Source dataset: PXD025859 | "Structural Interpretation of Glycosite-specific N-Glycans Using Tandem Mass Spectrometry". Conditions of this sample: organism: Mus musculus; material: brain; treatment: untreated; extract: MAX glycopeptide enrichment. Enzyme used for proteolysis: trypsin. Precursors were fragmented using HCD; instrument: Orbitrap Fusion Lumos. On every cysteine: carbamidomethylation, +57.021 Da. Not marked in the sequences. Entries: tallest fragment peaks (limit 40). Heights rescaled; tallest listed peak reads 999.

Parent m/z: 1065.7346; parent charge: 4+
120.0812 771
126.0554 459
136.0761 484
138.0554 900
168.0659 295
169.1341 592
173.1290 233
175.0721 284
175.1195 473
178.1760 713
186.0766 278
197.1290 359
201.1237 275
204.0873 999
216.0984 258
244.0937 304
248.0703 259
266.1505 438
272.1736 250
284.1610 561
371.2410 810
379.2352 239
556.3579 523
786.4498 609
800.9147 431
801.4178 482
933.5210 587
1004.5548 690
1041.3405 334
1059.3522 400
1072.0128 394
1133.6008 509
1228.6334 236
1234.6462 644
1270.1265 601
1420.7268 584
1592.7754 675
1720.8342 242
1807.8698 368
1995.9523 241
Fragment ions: 175.12 is y1 | 371.24 is y3 | 556.36 is y5 | 786.45 is y7 | 933.52 is y8 | 1004.55 is y9 | 1133.60 is y10 | 1234.65 is y11 | 1420.73 is y12 | 1592.78 is y14 | 1720.83 is y15 | 1807.87 is y16 | 1995.95 is y18 | 1072.01 is y19 2+ | 1270.13 is y23 2+ | 248.07 is b2 | 1059.35 is b10 | 1041.34 is b10-H2O | 169.13 is int PV-CO | 173.13 is int SI-CO | 175.07 is int SS | 197.13 is int PV | 201.12 is int SI | 216.10 is int SQ | 266.15 is int PVS-H2O | 284.16 is int PVS | 120.08 is imm(F)
Suggested sequence: SCGSSCADSFVSSSSSQPVSIFSTSQGDWTEAFTEGKPVR - 0.90
Mods: only the fixed ones
Elemental formula: C179H271N49O68S2
Precursor error: +9.3 ppm
From protein: Isoform 5 of Reticulon-3 (Rtn3, Q9ES97-5)
Location: 42-81
Organism: Mus musculus